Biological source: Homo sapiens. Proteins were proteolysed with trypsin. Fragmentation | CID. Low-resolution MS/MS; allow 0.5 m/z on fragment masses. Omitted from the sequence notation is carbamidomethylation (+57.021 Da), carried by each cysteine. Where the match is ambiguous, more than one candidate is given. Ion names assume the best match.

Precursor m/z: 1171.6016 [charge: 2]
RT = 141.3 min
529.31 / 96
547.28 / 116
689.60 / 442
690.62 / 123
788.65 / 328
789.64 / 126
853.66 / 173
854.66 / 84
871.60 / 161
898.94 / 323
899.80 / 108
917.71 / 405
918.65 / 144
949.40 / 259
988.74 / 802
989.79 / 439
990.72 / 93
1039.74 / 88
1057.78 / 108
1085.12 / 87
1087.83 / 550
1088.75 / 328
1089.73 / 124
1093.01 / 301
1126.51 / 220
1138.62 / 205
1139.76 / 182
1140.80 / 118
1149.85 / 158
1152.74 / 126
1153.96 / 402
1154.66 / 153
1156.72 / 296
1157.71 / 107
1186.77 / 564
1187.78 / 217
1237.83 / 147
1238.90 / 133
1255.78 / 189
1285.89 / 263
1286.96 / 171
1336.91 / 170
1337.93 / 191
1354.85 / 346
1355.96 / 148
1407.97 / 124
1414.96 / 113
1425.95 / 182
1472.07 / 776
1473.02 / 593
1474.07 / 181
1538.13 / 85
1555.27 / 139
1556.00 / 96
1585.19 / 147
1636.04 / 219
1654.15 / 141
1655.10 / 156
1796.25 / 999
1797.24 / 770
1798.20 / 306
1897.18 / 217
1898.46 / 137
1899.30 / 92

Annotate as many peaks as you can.
1796.25  y17
988.74  y9
1472.07  y14
1797.24  y17 isotope
1473.02  y14 isotope
1186.77  y11
1087.83  y10
689.60  y6
989.79  y9 isotope
917.71  y8
1354.85  b14
1088.75  y10 isotope
788.65  y7
898.94  y17^2+
1093.01  y21^2+
1156.72  b12
1285.89  y12
949.40  y18^2+
1636.04  b17-H2O
1897.18  y18 or b19
1187.78  y11 isotope
1337.93  b14-NH3
1255.78  b13
1425.95  b15
853.66  b9-H2O
1286.96  y12 isotope
1336.91  b14-H2O
871.60  b9
1655.10  b17 isotope
1355.96  b14 isotope
1585.19  y15
1237.83  b13-H2O
918.65  y8 isotope
1654.15  b17
1238.90  b13-H2O isotope
789.64  y7 isotope
1407.97  b15-H2O
690.62  y6 isotope
1414.96  y13
1057.78  b11
1157.71  b12 isotope
1039.74  b11-H2O

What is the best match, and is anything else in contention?
ASTGETPNLGEVVVAEVGWDALK (high)

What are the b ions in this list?
b9, b11, b12, b13, b14, b15 and b17.

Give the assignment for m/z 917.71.
m/z 917.71 represents y8, namely the last 8 residues (EVGWDALK), charge 1+.

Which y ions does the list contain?
y6, y7, y8, y9, y10, y11, y12, y13, y14, y15, y17, y18 and y21.

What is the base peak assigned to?
That's y17 at m/z 1796.25, in other words the last 17 residues (PNLGEVVVAEVGWDALK), charge 1+.